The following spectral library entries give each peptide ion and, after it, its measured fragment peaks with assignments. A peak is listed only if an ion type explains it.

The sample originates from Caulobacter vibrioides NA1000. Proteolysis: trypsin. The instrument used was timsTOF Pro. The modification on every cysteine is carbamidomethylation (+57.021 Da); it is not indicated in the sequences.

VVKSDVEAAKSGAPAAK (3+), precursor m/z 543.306
365.217	13	y8++
368.228	11	y4-H2O
386.237	69	y4
414.273	11	b4
477.262	49	y15+++
514.300	58	y6
529.297	14	b5
550.315	8	y12++
601.333	66	y7
621.830	8	b13++
642.342	16	y14-H2O++
651.343	55	y14++
651.843	58	y14++ isotope
706.878	16	y15-NH3++
707.378	22	y15-NH3++ isotope
711.412	10	y8-H2O
729.424	48	y8
757.416	9	b7
800.472	24	y9
871.506	21	y10
1000.543	24	y11
1429.764	100	y15
Confidence: 99%

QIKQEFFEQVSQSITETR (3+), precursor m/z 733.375
276.165	4	y2
387.712	4	b6++
405.208	7	y3
408.711	11	y7-H2O++
416.212	4	internal SQSI
452.243	7	b7-H2O++
506.260	34	y4
517.252	4	b8-NH3++
565.792	13	y10-H2O++
580.790	12	b9-H2O++
581.293	19	b9-NH3++
610.318	6	b5-NH3
619.339	27	y5
630.320	8	b10-H2O++
688.368	4	y6-H2O
706.373	56	y6
712.844	6	y12++
746.414	8	a6
756.406	9	b6-H2O
757.381	15	b6-NH3
774.415	18	b6
817.400	5	y7-NH3
834.431	44	y7
837.930	5	b14-H2O++
903.461	6	b7-H2O
904.454	31	b7-NH3
921.465	100	b7
1020.536	25	y9
1033.504	13	b8-NH3
1050.515	9	b8
1131.559	6	y10-NH3
1178.590	30	b9
1277.641	7	b10
Confidence: 99%

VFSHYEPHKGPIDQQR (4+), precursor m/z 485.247
235.119	11	internal PH
286.147	8	y2-NH3
301.129	5	internal HY
303.177	16	y2
354.154	6	internal FSH-H2O
363.214	5	internal PHK
372.165	12	internal FSH
413.222	6	y3-H2O
414.211	30	y3-NH3
420.235	13	internal PHKG
431.236	58	y3
443.244	7	a4
471.239	10	b4
517.202	25	internal SHYE
535.230	8	internal FSHY
539.791	18	y9++
546.261	52	y4
659.349	19	y5
756.400	40	y6
763.337	6	b6
796.389	10	y7-NH3
802.897	7	y13++
813.423	100	y7
941.516	70	y8
1175.624	40	y10
1467.733	37	y12
1691.824	21	y14
1838.898	23	y15
Confidence: 99%

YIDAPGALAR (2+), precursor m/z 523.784
229.120	3	internal ID
249.160	23	a2
277.156	4	b2
284.125	3	internal DAP
339.204	5	internal PGAL
392.184	44	b3
430.270	4	y4
487.301	15	y5
567.323	21	y6-NH3
584.353	100	y6
638.355	3	y7-NH3
655.389	65	y7
752.397	9	y8-H2O
770.414	92	y8
883.495	13	y9
Confidence: 99%

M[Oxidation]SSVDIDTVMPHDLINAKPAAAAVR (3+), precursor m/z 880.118
235.074	16	b2
382.209	5	internal PAAAA
392.246	8	y8++
403.162	11	b4-H2O
472.203	6	b5-CH4SO
484.786	7	y10++
518.186	5	b5-H2O
536.201	36	b5
541.325	4	y11++
597.867	4	y12++
631.266	9	b6-H2O
649.286	11	b6
655.387	19	y7
764.306	6	b7
772.441	19	y15++
779.346	4	b14++
874.116	4	precursor-H2O+++
887.489	14	y17++
938.028	9	y18++
964.439	7	b9
968.574	5	y10
1052.064	18	y20++
1077.464	5	b10-H2O
1095.465	7	b10
1109.585	42	y21++
1674.912	98	y16
1990.054	78	y19
2103.127	29	y20
2218.166	100	y21
2317.229	14	y22
2404.280	22	y23
Confidence: 99%